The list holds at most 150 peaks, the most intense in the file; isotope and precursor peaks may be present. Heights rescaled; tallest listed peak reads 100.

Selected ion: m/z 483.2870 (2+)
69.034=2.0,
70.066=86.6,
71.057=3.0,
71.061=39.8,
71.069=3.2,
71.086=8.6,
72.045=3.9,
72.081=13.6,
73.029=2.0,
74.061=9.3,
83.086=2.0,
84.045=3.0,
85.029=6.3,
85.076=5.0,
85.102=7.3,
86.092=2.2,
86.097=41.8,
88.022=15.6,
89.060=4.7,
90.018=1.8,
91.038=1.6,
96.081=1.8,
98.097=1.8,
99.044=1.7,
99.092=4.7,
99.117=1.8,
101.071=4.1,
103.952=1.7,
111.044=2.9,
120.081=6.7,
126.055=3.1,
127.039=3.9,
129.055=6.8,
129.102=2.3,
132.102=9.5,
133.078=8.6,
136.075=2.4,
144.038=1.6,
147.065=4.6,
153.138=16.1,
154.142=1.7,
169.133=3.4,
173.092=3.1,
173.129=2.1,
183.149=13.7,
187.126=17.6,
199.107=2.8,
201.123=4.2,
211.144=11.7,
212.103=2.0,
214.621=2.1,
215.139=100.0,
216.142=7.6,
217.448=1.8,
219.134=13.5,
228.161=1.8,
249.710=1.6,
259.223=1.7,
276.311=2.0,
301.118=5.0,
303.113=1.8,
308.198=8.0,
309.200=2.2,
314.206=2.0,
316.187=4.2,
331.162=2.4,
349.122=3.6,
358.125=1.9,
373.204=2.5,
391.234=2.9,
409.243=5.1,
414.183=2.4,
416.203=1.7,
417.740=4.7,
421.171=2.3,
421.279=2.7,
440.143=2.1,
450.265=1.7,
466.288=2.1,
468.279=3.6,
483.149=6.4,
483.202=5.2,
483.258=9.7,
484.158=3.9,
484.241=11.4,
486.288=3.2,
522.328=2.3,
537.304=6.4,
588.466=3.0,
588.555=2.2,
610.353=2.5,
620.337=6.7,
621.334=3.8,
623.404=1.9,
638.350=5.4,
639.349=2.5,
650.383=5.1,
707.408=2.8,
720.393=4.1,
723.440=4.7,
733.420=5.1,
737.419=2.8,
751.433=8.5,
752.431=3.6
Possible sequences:
1) IPPLTQTPV (good)
Modified residues: none
Mass error: +0.1 ppm
Intensity explained: 51%
Backbone bonds with an ion: 6 of 8
Source protein: Beta-casein (CSN2, P02666)
Organism: Bos taurus
Precursor neutral mass: 964.559 Da
Residues the ladder does not order: I1-P2, P8-V9
Peak annotations: y2 (215.139); y3 (316.187); b2 (211.144); b3 (308.198); b4 (421.279); b5 (522.328); b6 (650.383); b7 (751.433); y7-H2O (737.419); b7-H2O (733.420); a2 (183.149); a7 (723.440); internal TP (199.107); internal TQT (331.162); internal PPLT (409.243); internal PPLTQ (537.304); internal PPLTQT (638.350); Imm-P (70.066); Imm-V (72.081); Imm-T (74.061); Imm-Q-NH3 (84.045); Imm-L/I (86.097); Imm-Q (101.071); Imm-P 13C (71.069); y2 13C (216.142); b3 13C (309.200); internal PPLTQT 13C (639.349); b7 13C (752.431)

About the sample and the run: Organism of origin: Homo sapiens. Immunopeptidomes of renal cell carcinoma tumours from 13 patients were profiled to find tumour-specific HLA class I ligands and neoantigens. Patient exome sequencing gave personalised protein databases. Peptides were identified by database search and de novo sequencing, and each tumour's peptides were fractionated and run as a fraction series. Recorded for this sample: material: kidney tumour tissue; clinical group: renal cell carcinoma; extract: HLA class I immunopeptides (W6/32 immunoprecipitation); fraction: 3. The samples were not digested with a protease. MS instrument: Q Exactive HF.